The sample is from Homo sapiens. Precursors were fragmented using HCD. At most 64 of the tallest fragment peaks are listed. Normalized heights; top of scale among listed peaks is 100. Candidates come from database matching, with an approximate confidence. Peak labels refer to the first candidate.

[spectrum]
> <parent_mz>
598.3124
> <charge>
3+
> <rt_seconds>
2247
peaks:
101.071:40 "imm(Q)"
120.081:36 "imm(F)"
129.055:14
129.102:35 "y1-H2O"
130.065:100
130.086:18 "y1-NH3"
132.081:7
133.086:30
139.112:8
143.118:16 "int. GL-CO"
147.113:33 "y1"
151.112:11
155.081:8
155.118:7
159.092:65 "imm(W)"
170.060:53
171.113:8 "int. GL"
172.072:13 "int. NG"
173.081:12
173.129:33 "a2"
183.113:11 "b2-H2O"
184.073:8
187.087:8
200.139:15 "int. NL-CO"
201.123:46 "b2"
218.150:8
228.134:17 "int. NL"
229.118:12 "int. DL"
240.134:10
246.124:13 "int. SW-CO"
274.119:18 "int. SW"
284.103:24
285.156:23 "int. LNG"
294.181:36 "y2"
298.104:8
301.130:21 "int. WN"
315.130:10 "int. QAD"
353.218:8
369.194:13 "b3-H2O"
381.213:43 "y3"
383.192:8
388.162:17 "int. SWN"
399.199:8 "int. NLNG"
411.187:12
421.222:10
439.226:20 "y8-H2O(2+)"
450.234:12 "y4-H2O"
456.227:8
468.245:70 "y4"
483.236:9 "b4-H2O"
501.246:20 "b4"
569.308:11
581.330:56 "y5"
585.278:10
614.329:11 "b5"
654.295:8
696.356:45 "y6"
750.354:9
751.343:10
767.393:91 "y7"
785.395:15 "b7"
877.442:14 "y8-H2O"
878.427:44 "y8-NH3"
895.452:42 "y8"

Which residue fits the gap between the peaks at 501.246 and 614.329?
A difference of 113.083 is observed; it matches leucine or isoleucine (L/I), residue mass 113.084.

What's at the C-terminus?
K (lysine).

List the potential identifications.
#1 LSWNLNGLQADLSSFK, 0.99

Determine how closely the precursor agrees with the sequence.
Expected m/z 598.3125; deviation -0.1 ppm.

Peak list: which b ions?
b2, b4, b5 and b7.

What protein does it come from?
Low affinity immunoglobulin epsilon Fc receptor (FCER2, P06734), residues 109 to 124.